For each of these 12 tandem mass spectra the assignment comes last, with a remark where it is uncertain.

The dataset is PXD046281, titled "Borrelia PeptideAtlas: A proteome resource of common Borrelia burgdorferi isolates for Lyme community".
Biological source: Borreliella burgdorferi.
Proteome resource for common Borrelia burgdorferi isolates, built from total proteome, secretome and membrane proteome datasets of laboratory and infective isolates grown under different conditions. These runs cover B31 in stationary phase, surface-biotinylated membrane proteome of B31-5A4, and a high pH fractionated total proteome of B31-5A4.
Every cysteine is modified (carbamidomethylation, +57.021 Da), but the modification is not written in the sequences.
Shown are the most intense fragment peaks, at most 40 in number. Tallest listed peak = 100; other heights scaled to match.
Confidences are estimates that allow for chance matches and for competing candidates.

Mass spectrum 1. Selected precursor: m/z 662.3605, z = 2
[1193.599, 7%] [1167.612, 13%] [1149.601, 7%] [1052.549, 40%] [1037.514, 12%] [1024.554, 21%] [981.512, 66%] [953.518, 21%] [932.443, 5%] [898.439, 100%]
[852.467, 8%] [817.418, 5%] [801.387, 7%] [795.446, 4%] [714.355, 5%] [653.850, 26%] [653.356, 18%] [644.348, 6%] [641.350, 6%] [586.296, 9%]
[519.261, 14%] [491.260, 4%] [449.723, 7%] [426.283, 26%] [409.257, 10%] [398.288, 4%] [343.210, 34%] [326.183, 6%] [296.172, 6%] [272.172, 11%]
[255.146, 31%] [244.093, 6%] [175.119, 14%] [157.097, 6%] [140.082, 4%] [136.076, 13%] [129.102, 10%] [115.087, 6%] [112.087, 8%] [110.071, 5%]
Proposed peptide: (+42.01)-N(+0.98)KSRGPAVQAPR (prob. 98%)
Molecular formula: C55H94N20O18
Measured neutral mass: 1322.706 Da
Explained peaks:
| m/z | ion |
|---|---|
| 175.119 | y1 |
| 272.172 | y2 |
| 343.210 | y3 |
| 795.446 | y8 |
| 586.296 | b5 |
| 981.512 | b9 |
| 491.260 | b9++ |
| 1052.549 | b10 |
| 1149.601 | b11 |
| 255.146 | y2-NH3 |
| 326.183 | y3-NH3 |
| 953.518 | a9 |
| 1024.554 | a10 |
| 653.356 | p-H2O++ |
| 653.850 | p-NH3++ |
| 112.087 | imm(R-NH3) |

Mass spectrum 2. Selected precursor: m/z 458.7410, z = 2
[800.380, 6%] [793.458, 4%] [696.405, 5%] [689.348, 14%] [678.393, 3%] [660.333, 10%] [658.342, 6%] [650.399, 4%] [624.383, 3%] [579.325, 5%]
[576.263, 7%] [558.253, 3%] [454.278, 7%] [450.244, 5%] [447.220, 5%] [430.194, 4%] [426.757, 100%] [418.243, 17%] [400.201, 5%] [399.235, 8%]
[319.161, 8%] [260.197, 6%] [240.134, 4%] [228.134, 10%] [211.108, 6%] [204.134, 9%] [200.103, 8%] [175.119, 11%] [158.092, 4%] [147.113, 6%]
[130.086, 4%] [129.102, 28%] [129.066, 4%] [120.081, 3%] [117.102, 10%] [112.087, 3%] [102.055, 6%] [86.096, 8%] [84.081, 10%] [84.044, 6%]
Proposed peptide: VQIEQN(+0.98)GK (prob. 99%)
Molecular formula: C38H65N11O15
Measured neutral mass: 915.467 Da
Explained peaks:
| m/z | ion |
|---|---|
| 147.113 | y1 |
| 204.134 | y2 |
| 319.161 | y3 |
| 447.220 | y4 |
| 576.263 | y5 |
| 689.348 | y6 |
| 228.134 | b2 |
| 129.102 | y1-H2O |
| 130.086 | y1-NH3 |
| 430.194 | y4-NH3 |
| 558.253 | y5-H2O |
| 800.380 | y7-NH3 |
| 400.201 | y7-H2O++ |
| 211.108 | b2-NH3 |
| 84.044 | imm(E-H2O) |
| 84.081 | imm(K-NH3) |
| 86.096 | imm(L/I) |
| 102.055 | imm(E) |

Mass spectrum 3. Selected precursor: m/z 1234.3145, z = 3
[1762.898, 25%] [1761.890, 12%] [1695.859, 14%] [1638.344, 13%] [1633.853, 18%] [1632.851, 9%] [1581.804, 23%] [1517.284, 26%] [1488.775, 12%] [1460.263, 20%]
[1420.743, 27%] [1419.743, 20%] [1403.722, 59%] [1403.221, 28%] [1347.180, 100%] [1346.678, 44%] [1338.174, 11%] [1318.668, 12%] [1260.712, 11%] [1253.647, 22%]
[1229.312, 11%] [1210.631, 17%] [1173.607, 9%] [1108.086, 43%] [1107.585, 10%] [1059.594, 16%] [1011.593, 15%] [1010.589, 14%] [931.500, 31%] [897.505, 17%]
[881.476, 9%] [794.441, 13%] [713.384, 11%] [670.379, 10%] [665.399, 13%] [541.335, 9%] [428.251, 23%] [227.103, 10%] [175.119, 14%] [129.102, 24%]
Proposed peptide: no confident match
Measured neutral mass: 3699.922 Da

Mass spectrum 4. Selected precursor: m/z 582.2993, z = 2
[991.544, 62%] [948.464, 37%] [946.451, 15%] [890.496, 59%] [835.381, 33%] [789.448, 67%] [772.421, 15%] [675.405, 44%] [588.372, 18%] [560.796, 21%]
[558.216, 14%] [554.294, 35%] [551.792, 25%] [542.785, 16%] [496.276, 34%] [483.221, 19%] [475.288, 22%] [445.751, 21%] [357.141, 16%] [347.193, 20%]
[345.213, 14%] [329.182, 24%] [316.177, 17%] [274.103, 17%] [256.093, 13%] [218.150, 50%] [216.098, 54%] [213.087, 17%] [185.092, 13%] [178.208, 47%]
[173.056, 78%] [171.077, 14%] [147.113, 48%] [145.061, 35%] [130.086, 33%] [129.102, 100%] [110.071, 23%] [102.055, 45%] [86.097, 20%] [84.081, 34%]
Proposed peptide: not identified
Measured neutral mass: 1162.584 Da

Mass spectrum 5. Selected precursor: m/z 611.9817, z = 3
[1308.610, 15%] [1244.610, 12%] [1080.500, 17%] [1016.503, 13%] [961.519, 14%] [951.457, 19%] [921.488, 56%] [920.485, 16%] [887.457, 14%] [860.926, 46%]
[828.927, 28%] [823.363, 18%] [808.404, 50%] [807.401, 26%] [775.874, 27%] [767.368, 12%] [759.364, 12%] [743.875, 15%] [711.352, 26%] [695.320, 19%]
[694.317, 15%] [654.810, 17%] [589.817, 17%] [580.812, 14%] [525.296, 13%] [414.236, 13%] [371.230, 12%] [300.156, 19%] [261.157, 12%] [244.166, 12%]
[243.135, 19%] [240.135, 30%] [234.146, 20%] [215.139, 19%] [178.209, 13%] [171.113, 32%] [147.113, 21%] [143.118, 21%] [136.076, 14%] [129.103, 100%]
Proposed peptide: IGIELDLEKNEM(+15.99)AQSK (prob. 99%)
Molecular formula: C77H132N20O29S
Measured neutral mass: 1832.923 Da
Explained peaks:
| m/z | ion |
|---|---|
| 147.113 | y1 |
| 234.146 | y2 |
| 823.363 | y7 |
| 951.457 | y8 |
| 1080.500 | y9 |
| 1308.610 | y11 |
| 654.810 | y11++ |
| 711.352 | y12++ |
| 775.874 | y13++ |
| 860.926 | y15++ |
| 171.113 | b2 |
| 129.103 | y1-H2O |
| 759.364 | y7-CH4SO |
| 887.457 | y8-CH4SO |
| 1016.503 | y9-CH4SO |
| 1244.610 | y11-CH4SO |
| 743.875 | y13-CH4SO++ |
| 828.927 | y15-CH4SO++ |
| 143.118 | a2 |
| 300.156 | int(GIE) |
| 371.230 | int(LEK) |

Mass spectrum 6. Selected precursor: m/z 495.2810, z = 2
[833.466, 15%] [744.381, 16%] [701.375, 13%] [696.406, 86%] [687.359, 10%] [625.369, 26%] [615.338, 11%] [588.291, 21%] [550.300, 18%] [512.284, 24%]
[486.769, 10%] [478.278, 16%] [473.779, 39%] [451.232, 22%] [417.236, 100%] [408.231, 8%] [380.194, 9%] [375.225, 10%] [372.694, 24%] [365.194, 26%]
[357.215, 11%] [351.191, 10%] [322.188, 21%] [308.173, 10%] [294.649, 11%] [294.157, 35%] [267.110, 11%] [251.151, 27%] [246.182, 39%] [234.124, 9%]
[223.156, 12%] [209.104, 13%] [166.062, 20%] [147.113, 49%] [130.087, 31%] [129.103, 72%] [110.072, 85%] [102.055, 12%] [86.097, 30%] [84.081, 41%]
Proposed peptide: (+42.01)-IHAIHEVK with an M+1 precursor (prob. 90%)
Molecular formula: C45H73N13O12
Measured neutral mass: 988.547 Da (M+1 peak)
Explained peaks:
| m/z | ion |
|---|---|
| 147.113 | y1 |
| 246.182 | y2 |
| 375.225 | y3 |
| 512.284 | y4 |
| 625.369 | y5 |
| 696.406 | y6 |
| 833.466 | y7 |
| 417.236 | y7++ |
| 129.103 | y1-H2O |
| 130.087 | y1-NH3 |
| 357.215 | y3-H2O |
| 408.231 | y7-H2O++ |
| 209.104 | int(HA) |
| 223.156 | int(IH-CO) |
| 251.151 | int(IH) |
| 267.110 | int(HE) |
| 322.188 | int(HAI) |
| 380.194 | int(IHE) |
| 451.232 | int(AIHE) |
| 84.081 | imm(K-NH3) |
| 86.097 | imm(L/I) |
| 102.055 | imm(E) |
| 110.072 | imm(H) |

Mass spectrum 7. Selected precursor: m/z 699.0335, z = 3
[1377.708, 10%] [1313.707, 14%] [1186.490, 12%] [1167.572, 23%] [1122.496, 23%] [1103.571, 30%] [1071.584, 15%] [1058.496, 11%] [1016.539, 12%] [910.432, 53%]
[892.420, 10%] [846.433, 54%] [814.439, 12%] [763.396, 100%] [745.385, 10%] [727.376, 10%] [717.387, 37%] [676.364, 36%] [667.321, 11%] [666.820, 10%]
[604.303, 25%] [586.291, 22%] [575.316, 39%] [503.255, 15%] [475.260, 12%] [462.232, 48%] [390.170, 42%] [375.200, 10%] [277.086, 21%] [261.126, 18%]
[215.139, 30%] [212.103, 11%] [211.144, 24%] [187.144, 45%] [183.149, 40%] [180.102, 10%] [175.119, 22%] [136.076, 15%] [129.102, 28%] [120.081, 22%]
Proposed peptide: TIIM(+15.99)ELPISGLM(+15.99)STLSAER with an M+1 precursor (prob. 99%)
Molecular formula: C89H156N22O31S2
Measured neutral mass: 2094.079 Da (M+1 peak)
Explained peaks:
| m/z | ion |
|---|---|
| 175.119 | y1 |
| 375.200 | y3 |
| 462.232 | y4 |
| 575.316 | y5 |
| 676.364 | y6 |
| 763.396 | y7 |
| 910.432 | y8 |
| 1167.572 | y11 |
| 1377.708 | y13 |
| 215.139 | b2 |
| 475.260 | b4 |
| 604.303 | b5 |
| 717.387 | b6 |
| 814.439 | b7 |
| 1071.584 | b10 |
| 745.385 | y7-H2O |
| 846.433 | y8-CH4SO |
| 892.420 | y8-H2O |
| 503.255 | y9-H2O++ |
| 1016.539 | y10-CH4SO |
| 1103.571 | y11-CH4SO |
| 1313.707 | y13-CH4SO |
| 586.291 | b5-H2O |
| 187.144 | a2 |
| 183.149 | int(LP-CO) |
| 211.144 | int(LP) |
| 261.126 | int(IM(+15.99)) |
| 277.086 | int(M(+15.99)E) |
| 390.170 | int(IM(+15.99)E) |

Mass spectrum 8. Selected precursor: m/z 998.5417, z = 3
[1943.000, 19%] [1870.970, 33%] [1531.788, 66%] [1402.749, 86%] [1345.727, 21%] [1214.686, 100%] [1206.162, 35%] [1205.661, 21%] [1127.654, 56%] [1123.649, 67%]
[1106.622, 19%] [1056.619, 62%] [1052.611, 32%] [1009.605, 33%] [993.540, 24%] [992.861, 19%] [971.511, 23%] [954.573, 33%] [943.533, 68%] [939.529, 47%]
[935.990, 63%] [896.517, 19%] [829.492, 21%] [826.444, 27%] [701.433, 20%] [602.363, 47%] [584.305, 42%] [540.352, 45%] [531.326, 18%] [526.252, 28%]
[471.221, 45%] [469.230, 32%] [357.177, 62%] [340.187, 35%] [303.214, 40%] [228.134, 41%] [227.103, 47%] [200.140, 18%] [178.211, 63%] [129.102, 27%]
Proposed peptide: (+42.01)-AIEN(+0.98)IKNIIAPELEGMSALNQVAIDRK (prob. 98%)
Molecular formula: C130H221N35O43S
Measured neutral mass: 2992.603 Da
Explained peaks:
| m/z | ion |
|---|---|
| 303.214 | y2 |
| 531.326 | y4 |
| 602.363 | y5 |
| 701.433 | y6 |
| 829.492 | y7 |
| 943.533 | y8 |
| 1056.619 | y9 |
| 1127.654 | y10 |
| 1214.686 | y11 |
| 1345.727 | y12 |
| 1402.749 | y13 |
| 1531.788 | y14 |
| 1870.970 | y17 |
| 935.990 | y17++ |
| 971.511 | y18++ |
| 1205.661 | y22++ |
| 1052.611 | b9 |
| 1123.649 | b10 |
| 129.102 | y1-H2O |
| 1106.622 | b10-NH3 |
| 992.861 | p-NH3+++ |
| 200.140 | int(NI-CO) |
| 227.103 | int(PE) |
| 228.134 | int(NI) |
| 340.187 | int(PEL) |
| 469.230 | int(PELE) |
| 526.252 | int(PELEG) |
| 1206.162 | y22++ 13C |

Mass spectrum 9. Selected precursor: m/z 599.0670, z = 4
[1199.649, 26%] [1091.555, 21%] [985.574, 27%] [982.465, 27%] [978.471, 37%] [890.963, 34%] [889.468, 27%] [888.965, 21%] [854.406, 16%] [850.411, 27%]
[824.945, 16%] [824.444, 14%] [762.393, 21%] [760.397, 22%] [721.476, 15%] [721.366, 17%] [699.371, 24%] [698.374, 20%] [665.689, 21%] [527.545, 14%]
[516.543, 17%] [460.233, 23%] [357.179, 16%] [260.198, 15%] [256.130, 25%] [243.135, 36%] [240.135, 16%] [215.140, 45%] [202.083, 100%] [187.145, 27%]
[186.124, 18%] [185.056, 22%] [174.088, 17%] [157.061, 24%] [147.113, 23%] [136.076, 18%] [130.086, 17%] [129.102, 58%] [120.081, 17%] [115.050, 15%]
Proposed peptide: no peptide assigned
Measured neutral mass: 2392.239 Da

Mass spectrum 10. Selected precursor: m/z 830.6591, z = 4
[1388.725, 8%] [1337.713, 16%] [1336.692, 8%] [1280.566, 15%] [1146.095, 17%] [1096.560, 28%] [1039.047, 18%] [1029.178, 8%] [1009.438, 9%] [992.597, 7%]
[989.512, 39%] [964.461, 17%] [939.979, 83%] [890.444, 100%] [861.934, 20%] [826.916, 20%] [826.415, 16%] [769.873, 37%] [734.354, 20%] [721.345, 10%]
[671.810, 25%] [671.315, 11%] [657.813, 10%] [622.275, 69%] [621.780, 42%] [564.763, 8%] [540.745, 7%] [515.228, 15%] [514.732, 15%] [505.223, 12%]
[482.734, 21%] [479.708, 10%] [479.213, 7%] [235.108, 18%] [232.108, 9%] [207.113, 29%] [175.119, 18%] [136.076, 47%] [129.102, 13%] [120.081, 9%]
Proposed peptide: no reliable match
Measured neutral mass: 3318.607 Da

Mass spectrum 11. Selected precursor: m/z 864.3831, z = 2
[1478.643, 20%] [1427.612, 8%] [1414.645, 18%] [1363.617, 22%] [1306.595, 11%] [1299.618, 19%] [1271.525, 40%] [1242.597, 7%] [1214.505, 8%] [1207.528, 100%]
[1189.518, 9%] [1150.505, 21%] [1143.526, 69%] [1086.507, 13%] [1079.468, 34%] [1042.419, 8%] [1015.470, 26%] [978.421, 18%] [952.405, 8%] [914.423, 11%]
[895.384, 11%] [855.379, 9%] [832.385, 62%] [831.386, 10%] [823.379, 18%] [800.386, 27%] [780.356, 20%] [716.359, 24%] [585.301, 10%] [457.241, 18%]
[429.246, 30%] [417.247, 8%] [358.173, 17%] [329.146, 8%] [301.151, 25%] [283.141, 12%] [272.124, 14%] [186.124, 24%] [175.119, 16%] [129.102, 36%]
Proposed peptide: GKDGVGATM(+15.99)DSM(+15.99)ELER (prob. 99%)
Molecular formula: C67H114N20O29S2
Measured neutral mass: 1726.752 Da
Explained peaks:
| m/z | ion |
|---|---|
| 175.119 | y1 |
| 417.247 | y3 |
| 780.356 | y6 |
| 895.384 | y7 |
| 1042.419 | y8 |
| 1214.505 | y10 |
| 1271.525 | y11 |
| 1427.612 | y13 |
| 186.124 | b2 |
| 301.151 | b3 |
| 358.173 | b4 |
| 457.241 | b5 |
| 585.301 | b7 |
| 716.359 | y6-CH4SO |
| 831.386 | y7-CH4SO |
| 978.421 | y8-CH4SO |
| 1079.468 | y9-CH4SO |
| 1150.505 | y10-CH4SO |
| 1207.528 | y11-CH4SO |
| 1306.595 | y12-CH4SO |
| 1363.617 | y13-CH4SO |
| 1478.643 | y14-CH4SO |
| 283.141 | b3-H2O |
| 429.246 | a5 |
| 832.385 | p-CH4SO++ |
| 855.379 | p-H2O++ |
| 272.124 | int(DGV) |
| 329.146 | int(DGVG) |

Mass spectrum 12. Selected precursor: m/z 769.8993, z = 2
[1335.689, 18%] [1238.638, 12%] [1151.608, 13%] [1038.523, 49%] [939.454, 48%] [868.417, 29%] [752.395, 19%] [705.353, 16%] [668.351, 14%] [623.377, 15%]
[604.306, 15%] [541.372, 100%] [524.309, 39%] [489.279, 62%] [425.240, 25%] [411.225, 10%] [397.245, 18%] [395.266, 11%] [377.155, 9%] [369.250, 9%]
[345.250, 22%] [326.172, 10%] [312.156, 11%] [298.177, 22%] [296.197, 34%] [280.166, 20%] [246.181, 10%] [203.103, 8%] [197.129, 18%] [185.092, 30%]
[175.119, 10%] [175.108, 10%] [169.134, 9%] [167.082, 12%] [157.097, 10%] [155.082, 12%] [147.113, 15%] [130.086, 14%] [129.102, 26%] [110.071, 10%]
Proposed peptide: TTPSIVAYTN(+0.98)KGER with an M+1 precursor (prob. 99%)
Molecular formula: C66H108N18O24
Measured neutral mass: 1537.784 Da (M+1 peak)
Explained peaks:
| m/z | ion |
|---|---|
| 175.119 | y1 |
| 489.279 | y4 |
| 604.306 | y5 |
| 705.353 | y6 |
| 868.417 | y7 |
| 939.454 | y8 |
| 1038.523 | y9 |
| 1151.608 | y10 |
| 1238.638 | y11 |
| 1335.689 | y12 |
| 668.351 | y12++ |
| 203.103 | b2 |
| 185.092 | b2-H2O |
| 175.108 | a2 |
| 280.166 | int(PSI-H2O) |
| 298.177 | int(PSI) |
| 397.245 | int(PSIV) |